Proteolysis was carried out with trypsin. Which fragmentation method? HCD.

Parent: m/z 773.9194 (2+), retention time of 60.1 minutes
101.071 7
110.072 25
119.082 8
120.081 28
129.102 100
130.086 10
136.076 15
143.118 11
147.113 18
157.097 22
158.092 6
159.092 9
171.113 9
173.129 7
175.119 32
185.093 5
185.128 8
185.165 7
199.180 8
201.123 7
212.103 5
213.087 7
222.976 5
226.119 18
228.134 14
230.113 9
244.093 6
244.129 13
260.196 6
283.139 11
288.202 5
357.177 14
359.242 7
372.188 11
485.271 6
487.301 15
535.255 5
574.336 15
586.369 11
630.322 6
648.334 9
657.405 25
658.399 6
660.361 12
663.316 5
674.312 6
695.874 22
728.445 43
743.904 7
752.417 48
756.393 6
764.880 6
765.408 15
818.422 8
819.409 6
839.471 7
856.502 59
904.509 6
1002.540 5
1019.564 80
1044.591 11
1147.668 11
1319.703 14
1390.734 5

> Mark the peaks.
175.119	y1 +R
288.202	y2 +L
359.242	y3 +A
487.301	y4 +Q
586.369	y5 +V
657.405	y6 +A
728.445	y7 +A
856.502	y8 +Q
1019.564	y9 +Y
1147.668	y10 +K
574.336	y10^2
1319.703	y12 +GD
660.361	y12^2
1390.734	y13 +A
695.874	y13^2
157.097	b1 +(carb)-L
228.134	b2 +A
819.409	b7
630.322	b12^2
158.092	y1-NH3
839.471	y8-NH3
1002.540	y9-NH3
674.312	b6-NH3
129.102	a1
765.408	precursor-NH3^2
143.118	int AV-CO
171.113	int AV
185.128	int AL
244.093	int AGD
244.129	int DK
372.188	int AGDK
535.255	int DKYQ
101.071	Q immonium
136.076	Y immonium

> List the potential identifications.
(carb)-LAGDKYQAAVQALR (0.99)

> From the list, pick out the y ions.
y1, y2, y3, y4, y5, y6, y7, y8, y9, y10, y12 and y13.

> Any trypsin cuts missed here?
The count is 1, after K5.

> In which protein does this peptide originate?
Serine hydroxymethyltransferase, cytosolic (SHMT1, P34896), residues 452 to 465.

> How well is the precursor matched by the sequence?
Expected m/z 773.9204; deviation -1.4 ppm.